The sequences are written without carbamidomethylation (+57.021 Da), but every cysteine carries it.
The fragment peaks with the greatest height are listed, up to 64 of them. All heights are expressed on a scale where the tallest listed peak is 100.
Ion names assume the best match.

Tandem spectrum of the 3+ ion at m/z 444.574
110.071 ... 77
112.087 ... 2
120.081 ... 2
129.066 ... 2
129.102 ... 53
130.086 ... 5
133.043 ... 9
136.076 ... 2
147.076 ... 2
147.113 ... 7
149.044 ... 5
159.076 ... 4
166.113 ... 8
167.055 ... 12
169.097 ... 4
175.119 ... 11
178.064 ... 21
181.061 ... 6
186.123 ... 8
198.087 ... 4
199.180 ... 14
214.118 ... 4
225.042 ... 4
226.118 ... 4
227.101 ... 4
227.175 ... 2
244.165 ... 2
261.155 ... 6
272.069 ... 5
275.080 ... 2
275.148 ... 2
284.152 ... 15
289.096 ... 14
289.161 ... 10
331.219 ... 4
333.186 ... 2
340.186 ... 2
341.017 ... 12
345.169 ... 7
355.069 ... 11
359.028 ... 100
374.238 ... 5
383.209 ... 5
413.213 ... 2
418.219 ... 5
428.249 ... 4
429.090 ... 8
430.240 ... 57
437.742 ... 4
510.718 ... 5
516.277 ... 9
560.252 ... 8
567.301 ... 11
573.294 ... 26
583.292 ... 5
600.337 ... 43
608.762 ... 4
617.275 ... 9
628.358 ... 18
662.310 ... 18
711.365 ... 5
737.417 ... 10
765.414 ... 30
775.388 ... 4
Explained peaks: {"y_1": 175.119, "y_3": 333.186, "y_4": 430.240, "y_5": 567.301, "y_5 2+": 284.152, "b_4": 418.219, "b_6": 628.358, "b_7": 765.414, "b_7 2+": 383.209, "y_4-NH3": 413.213, "y_5-H2O 2+": 275.148, "a_7": 737.417, "imm. H": 110.071, "imm. R-NH3": 112.087, "imm. F": 120.081}
Best candidate: RFGGPIHHPTGR
Estimated probability: 99%
Modifications: none; Elemental formula: C59H90N22O14; Calculated mass: 1330.7007 Da; Backbone bonds with an ion: 6 of 11; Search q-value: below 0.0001; Residues whose order the peaks leave open: R1-G4, P5-I6, T10-G11

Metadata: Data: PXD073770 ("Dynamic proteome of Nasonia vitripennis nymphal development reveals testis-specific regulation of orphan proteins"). Sample species: Nasonia vitripennis. Protease: trypsin. The spectra were recorded on Q Exactive HF.